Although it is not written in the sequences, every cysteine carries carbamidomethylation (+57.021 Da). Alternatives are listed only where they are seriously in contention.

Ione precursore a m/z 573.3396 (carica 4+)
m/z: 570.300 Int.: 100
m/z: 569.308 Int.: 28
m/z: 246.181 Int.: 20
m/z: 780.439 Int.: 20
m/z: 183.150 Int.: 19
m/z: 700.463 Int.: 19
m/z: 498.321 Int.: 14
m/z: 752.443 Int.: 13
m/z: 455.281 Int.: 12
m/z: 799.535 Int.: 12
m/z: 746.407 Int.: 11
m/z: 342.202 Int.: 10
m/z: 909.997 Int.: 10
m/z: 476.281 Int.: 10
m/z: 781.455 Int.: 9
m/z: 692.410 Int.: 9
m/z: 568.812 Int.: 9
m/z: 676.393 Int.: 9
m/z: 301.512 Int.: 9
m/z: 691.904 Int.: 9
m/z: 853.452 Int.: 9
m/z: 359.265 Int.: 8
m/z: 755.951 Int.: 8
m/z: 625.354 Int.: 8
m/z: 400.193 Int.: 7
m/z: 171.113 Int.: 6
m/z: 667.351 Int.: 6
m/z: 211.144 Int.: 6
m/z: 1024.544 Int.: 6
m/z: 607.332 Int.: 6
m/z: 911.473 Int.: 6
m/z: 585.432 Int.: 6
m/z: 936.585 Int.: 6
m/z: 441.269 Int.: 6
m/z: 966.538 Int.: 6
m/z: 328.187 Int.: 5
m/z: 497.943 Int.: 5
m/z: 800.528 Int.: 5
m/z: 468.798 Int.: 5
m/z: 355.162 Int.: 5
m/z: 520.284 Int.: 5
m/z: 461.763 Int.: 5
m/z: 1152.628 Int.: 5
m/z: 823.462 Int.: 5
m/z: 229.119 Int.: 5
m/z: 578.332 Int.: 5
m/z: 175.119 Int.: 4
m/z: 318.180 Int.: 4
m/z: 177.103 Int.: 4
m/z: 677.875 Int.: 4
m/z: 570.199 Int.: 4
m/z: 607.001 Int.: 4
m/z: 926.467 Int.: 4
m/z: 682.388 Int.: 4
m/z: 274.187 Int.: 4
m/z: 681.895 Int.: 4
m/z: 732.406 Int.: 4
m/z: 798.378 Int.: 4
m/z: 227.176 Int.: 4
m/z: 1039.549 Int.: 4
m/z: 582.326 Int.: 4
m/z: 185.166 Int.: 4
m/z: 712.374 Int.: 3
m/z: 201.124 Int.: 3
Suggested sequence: AVQRDPLKGFLEHVDLLLVK (99%)
PTMs: none; Residues whose order the peaks leave open: A1-V2, Q3-D5, G9-E12, V19-K20
Ions assigned:
171.11  b2
183.15  int PL-CO
201.12  int DL-CO
211.14  int PL
227.18  int LL
229.12  int DL
246.18  y2
318.18  int GFL
328.19  int VDL
342.20  int DLL
359.27  y3
400.19  int QRD
441.27  int VDLL
468.80  y8²⁺
497.94  b13³⁺
569.31  b15³⁺
570.30  b5
585.43  y5
607.00  b16³⁺
607.33  b16³⁺ isotope
667.35  b6
677.88  b12²⁺
682.39  b18³⁺
691.90  y12²⁺
692.41  y12²⁺ isotope
700.46  y6
746.41  b13²⁺
752.44  a7
755.95  y13²⁺
780.44  b7
799.54  y7
853.45  b15²⁺
910.00  b16²⁺
936.59  y8
966.54  b17²⁺

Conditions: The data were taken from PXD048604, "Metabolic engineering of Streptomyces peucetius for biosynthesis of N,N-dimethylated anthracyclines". Material from Streptomyces peucetius subsp. caesius was analysed. Enzyme: trypsin. Acquisition details: instrument Q Exactive HF, fragmentation HCD.